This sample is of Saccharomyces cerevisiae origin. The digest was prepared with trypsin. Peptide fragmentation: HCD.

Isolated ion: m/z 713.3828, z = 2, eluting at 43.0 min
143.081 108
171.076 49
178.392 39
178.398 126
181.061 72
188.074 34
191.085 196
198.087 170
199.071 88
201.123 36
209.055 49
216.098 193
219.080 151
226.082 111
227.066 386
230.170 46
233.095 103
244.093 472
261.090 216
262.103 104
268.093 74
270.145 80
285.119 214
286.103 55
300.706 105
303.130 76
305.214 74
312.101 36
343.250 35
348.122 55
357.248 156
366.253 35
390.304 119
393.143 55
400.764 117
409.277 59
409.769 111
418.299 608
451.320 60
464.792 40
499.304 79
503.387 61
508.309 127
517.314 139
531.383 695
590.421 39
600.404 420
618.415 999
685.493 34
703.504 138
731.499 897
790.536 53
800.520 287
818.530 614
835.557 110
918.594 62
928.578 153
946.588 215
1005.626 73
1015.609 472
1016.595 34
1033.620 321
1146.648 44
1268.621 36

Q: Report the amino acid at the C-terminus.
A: It is asparagine (N).

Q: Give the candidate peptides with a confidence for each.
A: [TMTpro]-LISLSQSMEN
P(correct): 99%

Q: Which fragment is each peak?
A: 191.085 [int(SM-CO)], 198.087 [int(SQ-H2O)], 201.123 [int(IS)], 216.098 [int(SQ)], 219.080 [int(SM)], 233.095 [int(ME-CO)], 244.093 [y_2-H2O], 261.090 [int(ME)], 262.103 [y_2], 285.119 [int(SQS-H2O)], 303.130 [int(SQS)], 305.214 [whole tag], 348.122 [int(SME)], 390.304 [a_1], 393.143 [y_3], 418.299 [b_1], 503.387 [a_2], 531.383 [b_2], 590.421 [a_3], 600.404 [b_3-H2O], 618.415 [b_3], 703.504 [a_4], 731.499 [b_4], 790.536 [a_5], 800.520 [b_5-H2O], 818.530 [b_5], 918.594 [a_6], 928.578 [b_6-H2O], 946.588 [b_6], 1005.626 [a_7], 1015.609 [b_7-H2O], 1016.595 [b_7-NH3], 1033.620 [b_7], 1146.648 [b_8-H2O]

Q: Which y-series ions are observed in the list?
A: y2 and y3.